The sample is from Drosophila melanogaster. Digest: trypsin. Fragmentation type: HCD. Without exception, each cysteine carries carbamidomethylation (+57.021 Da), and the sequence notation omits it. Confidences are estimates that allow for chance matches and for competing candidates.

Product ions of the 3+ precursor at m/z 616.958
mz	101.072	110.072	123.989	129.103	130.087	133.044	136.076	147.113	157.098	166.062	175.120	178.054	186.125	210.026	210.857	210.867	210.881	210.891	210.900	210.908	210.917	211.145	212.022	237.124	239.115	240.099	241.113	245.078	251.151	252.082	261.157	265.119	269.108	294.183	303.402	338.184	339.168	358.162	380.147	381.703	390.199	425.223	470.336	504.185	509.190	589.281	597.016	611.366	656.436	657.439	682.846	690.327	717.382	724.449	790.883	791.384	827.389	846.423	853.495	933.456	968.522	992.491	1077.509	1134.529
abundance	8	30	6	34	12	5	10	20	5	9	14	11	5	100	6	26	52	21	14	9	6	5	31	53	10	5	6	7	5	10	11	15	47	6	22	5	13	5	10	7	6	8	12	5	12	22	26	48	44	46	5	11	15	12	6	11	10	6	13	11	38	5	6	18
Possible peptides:
1. MHTDLSSHLHTPACNK - firm
Formula: C76H121N25O25S2; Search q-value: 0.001; Species: Drosophila melanogaster
What each peak is:
147.113,y1
261.157,y2
589.281,y5
690.327,y6
827.389,y7
682.846,y12++
790.883,y14++
269.108,b2
129.103,y1-H2O
130.087,y1-NH3
241.113,a2
110.072,H immonium
133.044,C(cam) immonium
791.384,y14++ iso1
Likely also present: VGGSSEVEVNEK, 2+, precursor 617.30. Ions: b2 157.098, y3 390.199, y6 717.382, y7 846.423, y8 933.456, y10 1077.509, y11 1134.529